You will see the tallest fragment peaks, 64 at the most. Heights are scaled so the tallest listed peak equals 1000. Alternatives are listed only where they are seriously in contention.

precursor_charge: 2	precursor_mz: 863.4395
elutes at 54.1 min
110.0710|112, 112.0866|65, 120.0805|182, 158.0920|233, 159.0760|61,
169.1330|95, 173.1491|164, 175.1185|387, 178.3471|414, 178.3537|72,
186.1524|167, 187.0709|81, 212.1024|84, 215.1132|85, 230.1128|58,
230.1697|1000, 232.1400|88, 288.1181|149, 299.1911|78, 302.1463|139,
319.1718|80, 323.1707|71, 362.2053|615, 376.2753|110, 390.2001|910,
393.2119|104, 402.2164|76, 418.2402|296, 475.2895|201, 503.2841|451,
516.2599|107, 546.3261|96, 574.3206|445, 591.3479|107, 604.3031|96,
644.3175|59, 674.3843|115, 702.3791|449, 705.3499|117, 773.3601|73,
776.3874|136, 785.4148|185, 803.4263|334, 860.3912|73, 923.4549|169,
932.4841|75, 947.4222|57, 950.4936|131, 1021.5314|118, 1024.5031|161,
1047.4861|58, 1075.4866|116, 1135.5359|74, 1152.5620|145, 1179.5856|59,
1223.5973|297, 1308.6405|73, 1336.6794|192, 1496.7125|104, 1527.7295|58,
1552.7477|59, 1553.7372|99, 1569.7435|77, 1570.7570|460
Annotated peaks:
mz,ion
112.09,R-17 immonium
120.08,F immonium
158.09,y1-17
159.08,TG internal
175.12,y1
187.07,GE internal
212.10,QT-18 internal
215.11,y2-17
230.11,QT internal
230.17,cleaved tag
232.14,y2
288.12,TGE internal
302.15,y3-17
319.17,y3
362.21,a1
390.20,b1
418.24,y4
475.29,a2
503.28,b2
546.33,a3
574.32,b3
604.30,y6
674.38,a4
702.38,b4
705.35,y7
776.39,y8
785.41,b5-18
803.43,b5
923.45,y9
932.48,b6-18
950.49,b6
1021.53,b7
1024.50,y10
1135.54,y11-17
1152.56,y11
1223.60,y12
1308.64,b10
1336.68,y13
Top candidate: [TMT6plex]-C[Carbamidomethyl]LAQTFATGEVSGR
Probability correct: 0.99
Competing matches: n/a
Molecular formula: C70[13C]4H121N20[15N]O24S | Monoisotopic mass: 1724.8719 Da | Mass error: -4.3 ppm | Share of listed intensity explained: 74% | Cleavages seen: 12 of 13 | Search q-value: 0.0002 | Protein match: Phenylethanolamine N-methyltransferase (PNMT, P11086) | Location: 60-73 | Protein's organism: Homo sapiens | Neutral mass: 1724.864 Da | Order not shown by the fragments: G9-E10

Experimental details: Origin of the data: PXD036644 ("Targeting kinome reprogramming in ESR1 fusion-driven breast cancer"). The study's record names Homo sapiens and Mus musculus. Recorded for this sample: material: patient-derived xenograft tumor; clinical group: ER-positive breast cancer; fraction: 05. enzyme=trypsin. Precursors were fragmented using HCD; instrument: LTQ Orbitrap.